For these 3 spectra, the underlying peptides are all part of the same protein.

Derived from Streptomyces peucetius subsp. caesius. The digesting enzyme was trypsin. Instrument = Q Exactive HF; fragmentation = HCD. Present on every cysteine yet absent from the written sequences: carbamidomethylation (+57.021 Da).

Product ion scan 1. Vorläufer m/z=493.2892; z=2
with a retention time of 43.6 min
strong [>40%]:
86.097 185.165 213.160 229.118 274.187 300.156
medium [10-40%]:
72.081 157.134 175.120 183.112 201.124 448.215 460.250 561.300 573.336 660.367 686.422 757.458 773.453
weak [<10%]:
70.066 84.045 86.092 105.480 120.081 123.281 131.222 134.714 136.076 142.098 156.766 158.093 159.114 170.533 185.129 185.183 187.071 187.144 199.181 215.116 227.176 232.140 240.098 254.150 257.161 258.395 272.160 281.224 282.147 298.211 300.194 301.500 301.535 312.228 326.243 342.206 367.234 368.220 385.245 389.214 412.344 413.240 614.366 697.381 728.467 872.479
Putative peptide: LDALIADVR (firm, 99%)
Ions assigned: y1 175.12, y2 274.19, y3 389.21, y4 460.25, y5 573.34, y6 686.42, y7 757.46, y8 872.48, b2 229.12, b3 300.16, b4 413.24, y1-NH3 158.09, y2-NH3 257.16, b3-H2O 282.15, a2 201.12, a3 272.16, a4 385.25, internal AL-CO 157.13, internal AL 185.13, internal DA 187.07, internal LI-CO 199.18, internal LI 227.18, internal ALI 298.21, V immonium 72.08, L/I immonium 86.10
Probably co-isolated: VLIVLSEGR (2+), giving b2 213.16, y2 232.14, b3 326.24, y4 448.22, y5 561.30, y6 660.37, y7 773.45

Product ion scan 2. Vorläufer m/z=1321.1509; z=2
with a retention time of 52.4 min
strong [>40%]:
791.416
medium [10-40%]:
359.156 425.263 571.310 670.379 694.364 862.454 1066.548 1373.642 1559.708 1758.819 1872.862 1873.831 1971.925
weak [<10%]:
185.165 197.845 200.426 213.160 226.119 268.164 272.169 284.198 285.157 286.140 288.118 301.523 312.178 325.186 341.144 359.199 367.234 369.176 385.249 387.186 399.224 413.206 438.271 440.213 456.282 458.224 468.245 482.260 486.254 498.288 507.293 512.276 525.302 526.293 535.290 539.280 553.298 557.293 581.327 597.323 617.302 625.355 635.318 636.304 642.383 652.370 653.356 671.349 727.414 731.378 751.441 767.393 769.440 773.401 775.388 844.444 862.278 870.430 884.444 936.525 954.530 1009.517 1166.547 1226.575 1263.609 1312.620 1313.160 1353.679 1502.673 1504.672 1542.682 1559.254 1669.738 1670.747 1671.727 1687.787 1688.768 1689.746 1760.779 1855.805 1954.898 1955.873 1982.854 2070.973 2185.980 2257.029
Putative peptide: LVATADVVNAQGEFCGFAPPGDIHR (firm, 99%)
Ions assigned: y2 312.18, y3 425.26, y6 694.36, y7 791.42, y8 862.45, y9 1009.52, y10 1066.55, y11 1226.58, y12 1373.64, y13 1502.67, y14 1559.71, y15 1687.79, y16 1758.82, y17 1872.86, y18 1971.93, y19 2070.97, y20 2185.98, y21 2257.03, b2 213.16, b3 284.20, b4 385.25, b5 456.28, b6 571.31, b7 670.38, b8 769.44, b10 954.53, y7-H2O 773.40, y8-H2O 844.44, y14-NH3 1542.68, y15-H2O 1669.74, y15-NH3 1670.75, y17-NH3 1855.81, y18-NH3 1954.90, b4-H2O 367.23, b5-H2O 438.27, b6-H2O 553.30, b7-H2O 652.37, b8-H2O 751.44, b10-H2O 936.53, a2 185.17, a7 642.38, precursor-NH3^2+ 1312.62, internal VNA 285.16, internal ADV 286.14, internal TAD 288.12, internal ATAD 359.16, internal TADV 387.19, internal PPGDIH 617.30

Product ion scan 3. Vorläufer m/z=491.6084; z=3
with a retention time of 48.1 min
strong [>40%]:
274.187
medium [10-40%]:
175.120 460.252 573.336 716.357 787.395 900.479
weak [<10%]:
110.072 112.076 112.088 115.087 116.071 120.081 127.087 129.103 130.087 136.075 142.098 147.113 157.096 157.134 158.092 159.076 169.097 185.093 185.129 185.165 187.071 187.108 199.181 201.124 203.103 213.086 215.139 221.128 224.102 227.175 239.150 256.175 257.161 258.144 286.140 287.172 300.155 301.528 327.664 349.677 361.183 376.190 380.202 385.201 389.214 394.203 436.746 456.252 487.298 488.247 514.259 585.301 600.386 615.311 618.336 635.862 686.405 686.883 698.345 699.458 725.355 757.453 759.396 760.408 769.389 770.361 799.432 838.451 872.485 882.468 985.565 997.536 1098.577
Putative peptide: TTERLDALIADVR (firm, 99%)
Ions assigned: y1 175.12, y2 274.19, y3 389.21, y4 460.25, y5 573.34, y5^2+ 287.17, y7 757.45, y8 872.49, y8^2+ 436.75, y9 985.57, y11^2+ 635.86, b2 203.10, b4 488.25, b6 716.36, b7 787.40, b7^2+ 394.20, b8 900.48, y1-NH3 158.09, y2-H2O 256.18, y2-NH3 257.16, b2-H2O 185.09, b6-H2O 698.35, b6-H2O^2+ 349.68, b7-H2O 769.39, b8-H2O 882.47, a7 759.40, internal AL-CO 157.13, internal DA-CO 159.08, internal AL 185.13, internal DA 187.07, internal LI-CO 199.18, internal LI 227.18, internal ADV 286.14, internal LDA 300.16, internal ERLD 514.26, R-NH3 immonium 112.09

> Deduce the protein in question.
Cysteine dioxygenase family protein (OGH68_32120, A0ABY6IIX1).

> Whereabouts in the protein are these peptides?
TTERLDALIADVR (16-28), LDALIADVR (20-28), LVATADVVNAQGEFCGFAPPGDIHR (133-157).

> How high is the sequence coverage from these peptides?
20% of the protein: 38 of 193 residues.